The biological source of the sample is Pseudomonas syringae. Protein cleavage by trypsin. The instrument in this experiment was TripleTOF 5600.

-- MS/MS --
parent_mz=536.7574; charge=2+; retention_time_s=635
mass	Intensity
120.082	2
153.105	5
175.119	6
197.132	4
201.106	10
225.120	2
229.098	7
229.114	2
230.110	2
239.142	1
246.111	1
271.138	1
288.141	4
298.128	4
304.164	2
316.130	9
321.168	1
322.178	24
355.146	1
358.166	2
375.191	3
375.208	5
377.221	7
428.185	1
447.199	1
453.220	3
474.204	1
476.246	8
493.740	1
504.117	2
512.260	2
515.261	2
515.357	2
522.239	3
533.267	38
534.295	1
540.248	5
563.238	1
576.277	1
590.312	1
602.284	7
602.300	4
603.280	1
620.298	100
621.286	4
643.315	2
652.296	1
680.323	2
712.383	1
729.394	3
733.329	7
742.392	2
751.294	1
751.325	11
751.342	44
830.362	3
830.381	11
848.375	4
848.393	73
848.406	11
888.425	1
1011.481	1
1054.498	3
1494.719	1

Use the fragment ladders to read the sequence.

Precursor m/z = 536.7574, charge = 2+, neutral mass = 1071.500 Da.

y fragments, read from the C-terminus, starting with one water and one proton (19.018):
y1 175.119: +156.101 = R
y2 304.164: +129.045 = E
y3 375.191: +71.027 = A
y4 476.246: +101.055 = T
y5 533.267: +57.021 = G
y6 620.298: +87.031 = S
y7 751.342: +131.044 = M
y8 848.393: +97.051 = P
Mass difference, last y ion to MH+: 224.11 = residues left unassigned

b fragments, read from the N-terminus, starting with one proton (1.007):
b ion 225.120: +224.113 = residues left unassigned
b ion 322.178: +97.058 = P
b ion 453.220: +131.042 = M
b ion 540.248: +87.028 = S

So far the sequence reads (224.113 Da)PMSGTAER, with masses in place of the unread parts.

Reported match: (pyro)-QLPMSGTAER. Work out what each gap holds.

224.113: (pyro)-QL, 224.116 by calculation
Calculated mass 1071.502 Da; observed 1071.500 Da.

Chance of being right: 0.99
Ion assignments:
mz,ion
175.119,y1
197.132,a2
201.106,internal-PM-28
225.120,b2
229.098,internal-PM
304.164,y2
316.130,internal-PMS
322.178,b3
358.166,y3-17
375.191,y3
453.220,b4
474.204,internal-PMSGT
476.246,y4
515.261,y5-18
522.239,b5-18
533.267,y5
540.248,b5
602.284,y6-18
603.280,y6-17
620.298,y6
733.329,y7-18
751.342,y7
830.381,y8-18
848.393,y8